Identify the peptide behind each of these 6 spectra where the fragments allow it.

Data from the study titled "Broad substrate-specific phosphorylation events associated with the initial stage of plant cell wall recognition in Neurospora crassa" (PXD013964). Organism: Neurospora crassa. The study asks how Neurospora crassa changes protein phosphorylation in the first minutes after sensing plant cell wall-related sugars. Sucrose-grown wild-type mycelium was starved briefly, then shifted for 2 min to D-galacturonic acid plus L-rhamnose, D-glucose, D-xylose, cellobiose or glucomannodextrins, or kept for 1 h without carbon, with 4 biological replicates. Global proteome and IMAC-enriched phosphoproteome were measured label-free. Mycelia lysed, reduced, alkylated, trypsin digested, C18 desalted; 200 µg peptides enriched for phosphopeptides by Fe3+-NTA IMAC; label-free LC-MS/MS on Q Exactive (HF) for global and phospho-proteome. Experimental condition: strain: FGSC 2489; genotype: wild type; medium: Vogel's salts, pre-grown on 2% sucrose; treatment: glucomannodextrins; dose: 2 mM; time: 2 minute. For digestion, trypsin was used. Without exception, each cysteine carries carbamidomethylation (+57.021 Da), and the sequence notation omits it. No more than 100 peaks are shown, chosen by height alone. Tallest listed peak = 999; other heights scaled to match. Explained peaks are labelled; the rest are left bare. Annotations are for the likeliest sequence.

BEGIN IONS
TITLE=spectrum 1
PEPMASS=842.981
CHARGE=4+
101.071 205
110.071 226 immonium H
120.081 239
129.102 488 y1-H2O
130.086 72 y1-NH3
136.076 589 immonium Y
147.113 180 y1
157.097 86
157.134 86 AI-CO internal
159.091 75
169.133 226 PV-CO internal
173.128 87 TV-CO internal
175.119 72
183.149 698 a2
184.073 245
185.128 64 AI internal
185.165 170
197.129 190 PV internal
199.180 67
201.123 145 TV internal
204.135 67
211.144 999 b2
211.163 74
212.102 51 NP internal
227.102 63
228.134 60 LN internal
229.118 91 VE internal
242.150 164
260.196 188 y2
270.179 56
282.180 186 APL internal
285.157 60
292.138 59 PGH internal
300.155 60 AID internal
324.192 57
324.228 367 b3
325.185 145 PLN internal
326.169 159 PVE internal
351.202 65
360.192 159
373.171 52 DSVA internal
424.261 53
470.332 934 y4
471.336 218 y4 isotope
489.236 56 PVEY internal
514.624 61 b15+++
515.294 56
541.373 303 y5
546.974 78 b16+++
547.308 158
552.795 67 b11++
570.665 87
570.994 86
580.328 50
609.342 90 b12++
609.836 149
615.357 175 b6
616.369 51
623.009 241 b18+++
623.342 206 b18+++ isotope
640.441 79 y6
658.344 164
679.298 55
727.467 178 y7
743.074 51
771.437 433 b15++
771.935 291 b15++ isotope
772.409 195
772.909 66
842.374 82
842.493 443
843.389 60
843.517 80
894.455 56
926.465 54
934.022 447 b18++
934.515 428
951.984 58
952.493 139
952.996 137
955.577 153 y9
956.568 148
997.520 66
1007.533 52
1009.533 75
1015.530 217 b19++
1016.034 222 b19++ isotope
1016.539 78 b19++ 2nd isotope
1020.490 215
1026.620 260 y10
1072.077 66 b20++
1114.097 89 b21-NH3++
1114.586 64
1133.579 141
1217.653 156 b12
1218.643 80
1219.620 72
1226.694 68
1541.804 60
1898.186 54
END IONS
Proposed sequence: PLIPGHPPASHLPLNPVEYLTVAIDSVAPLIK [99%]
Modified residues: none; Monoisotopic mass: 3367.8908 Da; From protein: Small ribosomal subunit protein uS7m (rsm7, Q7S6M9); Residues the ladder does not order: P1-L2, P4-H6, P7-H11, P13-N15, V17-E18, T21-V22, I24-D25, P29-L30

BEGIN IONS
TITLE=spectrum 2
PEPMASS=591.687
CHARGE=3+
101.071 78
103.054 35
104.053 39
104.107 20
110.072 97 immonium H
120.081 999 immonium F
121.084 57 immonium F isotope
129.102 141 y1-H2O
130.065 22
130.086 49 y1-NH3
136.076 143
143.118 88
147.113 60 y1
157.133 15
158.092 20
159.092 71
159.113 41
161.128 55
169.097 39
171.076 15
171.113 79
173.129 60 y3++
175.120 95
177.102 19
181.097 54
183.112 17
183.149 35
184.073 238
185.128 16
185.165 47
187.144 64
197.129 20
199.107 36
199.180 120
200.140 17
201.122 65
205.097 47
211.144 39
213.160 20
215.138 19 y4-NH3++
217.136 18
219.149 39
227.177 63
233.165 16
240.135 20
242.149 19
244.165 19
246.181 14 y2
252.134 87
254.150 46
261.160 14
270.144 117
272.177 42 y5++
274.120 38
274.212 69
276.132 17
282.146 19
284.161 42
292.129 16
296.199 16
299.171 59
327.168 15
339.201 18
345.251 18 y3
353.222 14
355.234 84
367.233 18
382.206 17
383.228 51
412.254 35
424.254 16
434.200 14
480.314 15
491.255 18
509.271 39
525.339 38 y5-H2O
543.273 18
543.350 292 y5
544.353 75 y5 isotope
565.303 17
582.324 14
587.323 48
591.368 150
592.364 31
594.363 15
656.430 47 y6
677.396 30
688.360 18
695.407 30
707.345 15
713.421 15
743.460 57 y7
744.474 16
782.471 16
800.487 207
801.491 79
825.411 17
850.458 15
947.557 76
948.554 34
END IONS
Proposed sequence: HGHRAFLPLSLPTVVK with an M+1 precursor [80%]

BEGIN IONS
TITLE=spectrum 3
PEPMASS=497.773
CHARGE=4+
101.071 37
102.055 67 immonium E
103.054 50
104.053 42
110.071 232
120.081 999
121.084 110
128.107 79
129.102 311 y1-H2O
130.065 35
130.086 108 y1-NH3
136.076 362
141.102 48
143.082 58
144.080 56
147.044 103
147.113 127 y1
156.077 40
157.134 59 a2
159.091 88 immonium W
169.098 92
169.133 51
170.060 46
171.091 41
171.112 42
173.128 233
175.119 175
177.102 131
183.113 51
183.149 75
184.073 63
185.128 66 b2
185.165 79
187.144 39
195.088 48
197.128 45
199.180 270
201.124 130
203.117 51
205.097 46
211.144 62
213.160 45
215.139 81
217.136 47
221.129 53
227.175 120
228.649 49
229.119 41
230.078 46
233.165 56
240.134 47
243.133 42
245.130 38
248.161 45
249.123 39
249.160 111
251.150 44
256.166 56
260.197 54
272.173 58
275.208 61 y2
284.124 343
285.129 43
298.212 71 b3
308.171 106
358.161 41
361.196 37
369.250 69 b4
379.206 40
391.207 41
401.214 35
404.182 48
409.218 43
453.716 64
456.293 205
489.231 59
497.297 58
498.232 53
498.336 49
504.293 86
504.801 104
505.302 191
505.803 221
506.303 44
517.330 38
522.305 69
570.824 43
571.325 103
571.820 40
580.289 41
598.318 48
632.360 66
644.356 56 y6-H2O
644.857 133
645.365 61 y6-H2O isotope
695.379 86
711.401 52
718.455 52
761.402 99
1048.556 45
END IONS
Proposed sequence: ALLASLDNVLWEGSGWKK with an M+1 precursor [40%] / TVLVPDHDTKISRHELK [10%]
The fragments do not clearly separate these candidates.

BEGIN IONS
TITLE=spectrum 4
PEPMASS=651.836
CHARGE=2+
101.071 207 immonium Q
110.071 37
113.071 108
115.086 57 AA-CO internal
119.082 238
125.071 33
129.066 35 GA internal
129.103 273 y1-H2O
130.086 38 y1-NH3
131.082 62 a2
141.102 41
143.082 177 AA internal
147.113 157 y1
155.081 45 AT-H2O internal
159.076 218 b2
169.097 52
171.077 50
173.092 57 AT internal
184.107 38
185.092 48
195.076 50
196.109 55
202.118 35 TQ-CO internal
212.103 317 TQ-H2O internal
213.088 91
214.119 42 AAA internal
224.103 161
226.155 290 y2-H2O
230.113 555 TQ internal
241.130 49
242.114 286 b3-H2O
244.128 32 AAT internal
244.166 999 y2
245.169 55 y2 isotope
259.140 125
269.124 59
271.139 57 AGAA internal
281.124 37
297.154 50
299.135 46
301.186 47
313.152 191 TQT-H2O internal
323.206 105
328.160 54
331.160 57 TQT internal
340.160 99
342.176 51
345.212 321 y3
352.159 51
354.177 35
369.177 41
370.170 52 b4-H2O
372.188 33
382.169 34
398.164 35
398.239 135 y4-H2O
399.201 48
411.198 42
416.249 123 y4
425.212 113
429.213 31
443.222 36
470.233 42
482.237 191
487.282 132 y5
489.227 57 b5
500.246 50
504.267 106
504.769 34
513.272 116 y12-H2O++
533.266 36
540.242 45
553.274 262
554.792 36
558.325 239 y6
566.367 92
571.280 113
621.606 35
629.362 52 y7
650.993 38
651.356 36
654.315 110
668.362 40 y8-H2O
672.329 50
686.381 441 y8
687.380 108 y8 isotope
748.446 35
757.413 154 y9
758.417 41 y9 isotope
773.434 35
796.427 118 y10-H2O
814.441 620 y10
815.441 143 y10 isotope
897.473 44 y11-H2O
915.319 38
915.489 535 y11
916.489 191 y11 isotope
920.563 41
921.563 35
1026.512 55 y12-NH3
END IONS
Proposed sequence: ASTQTGAGAAAATPK [99%]
Modified residues: none; Monoisotopic mass: 1301.6575 Da; From protein: Large ribosomal subunit protein uL5m (mrpl7, Q1K6P0); Residues the ladder does not order: A1-S2, T3-Q4

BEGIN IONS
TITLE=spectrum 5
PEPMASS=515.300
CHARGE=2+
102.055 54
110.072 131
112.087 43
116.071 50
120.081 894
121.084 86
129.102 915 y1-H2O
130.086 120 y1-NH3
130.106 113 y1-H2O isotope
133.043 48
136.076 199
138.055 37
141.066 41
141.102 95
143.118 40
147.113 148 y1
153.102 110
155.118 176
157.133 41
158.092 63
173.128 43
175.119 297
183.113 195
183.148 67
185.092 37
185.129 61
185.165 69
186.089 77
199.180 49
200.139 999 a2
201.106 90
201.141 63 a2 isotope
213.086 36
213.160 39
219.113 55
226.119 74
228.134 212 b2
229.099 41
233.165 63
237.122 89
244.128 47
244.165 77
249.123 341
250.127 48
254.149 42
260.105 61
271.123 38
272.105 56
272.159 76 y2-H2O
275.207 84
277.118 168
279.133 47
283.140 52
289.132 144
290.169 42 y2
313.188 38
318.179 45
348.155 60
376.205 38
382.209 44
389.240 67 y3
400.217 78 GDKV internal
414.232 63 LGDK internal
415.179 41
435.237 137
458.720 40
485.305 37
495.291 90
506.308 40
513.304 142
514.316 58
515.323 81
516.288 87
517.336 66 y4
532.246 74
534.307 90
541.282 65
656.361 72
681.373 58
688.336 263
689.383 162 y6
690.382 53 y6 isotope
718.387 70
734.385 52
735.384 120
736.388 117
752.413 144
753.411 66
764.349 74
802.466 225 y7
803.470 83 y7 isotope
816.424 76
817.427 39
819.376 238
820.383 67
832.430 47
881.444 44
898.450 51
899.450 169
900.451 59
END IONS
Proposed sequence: NILGDKVE[+14.0157]K [75%]

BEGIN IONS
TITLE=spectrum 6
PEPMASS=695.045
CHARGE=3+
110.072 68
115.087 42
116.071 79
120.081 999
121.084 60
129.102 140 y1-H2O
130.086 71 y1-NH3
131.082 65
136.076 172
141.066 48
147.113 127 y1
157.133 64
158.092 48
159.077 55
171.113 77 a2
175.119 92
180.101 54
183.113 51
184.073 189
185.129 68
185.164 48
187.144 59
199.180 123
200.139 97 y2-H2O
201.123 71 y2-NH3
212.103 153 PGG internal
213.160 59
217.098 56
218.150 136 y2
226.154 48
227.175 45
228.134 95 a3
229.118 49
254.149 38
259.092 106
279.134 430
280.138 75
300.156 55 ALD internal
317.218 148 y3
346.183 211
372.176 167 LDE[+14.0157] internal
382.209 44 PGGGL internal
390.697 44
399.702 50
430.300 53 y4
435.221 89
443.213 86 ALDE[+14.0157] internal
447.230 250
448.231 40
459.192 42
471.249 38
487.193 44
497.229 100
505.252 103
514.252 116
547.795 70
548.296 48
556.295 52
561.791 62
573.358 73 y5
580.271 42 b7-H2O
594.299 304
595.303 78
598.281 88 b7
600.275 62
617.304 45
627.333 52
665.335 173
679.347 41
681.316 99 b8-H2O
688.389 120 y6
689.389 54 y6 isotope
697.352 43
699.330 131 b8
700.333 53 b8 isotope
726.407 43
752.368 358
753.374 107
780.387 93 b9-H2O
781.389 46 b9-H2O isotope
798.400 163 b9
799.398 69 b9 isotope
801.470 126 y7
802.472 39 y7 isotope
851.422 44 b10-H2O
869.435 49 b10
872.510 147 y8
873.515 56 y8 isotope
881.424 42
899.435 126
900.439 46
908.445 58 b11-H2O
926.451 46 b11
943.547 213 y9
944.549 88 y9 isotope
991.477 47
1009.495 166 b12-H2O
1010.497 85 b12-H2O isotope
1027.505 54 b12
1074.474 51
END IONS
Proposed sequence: TPGGGLDTVAGTIAALDE[+14.0157]IVAK [85%]
Modified residues: methylation on E18; Monoisotopic mass: 2082.1208 Da; From protein: Protein disulfide-isomerase erp38 (erp38, Q92249); Residues the ladder does not order: T1-D7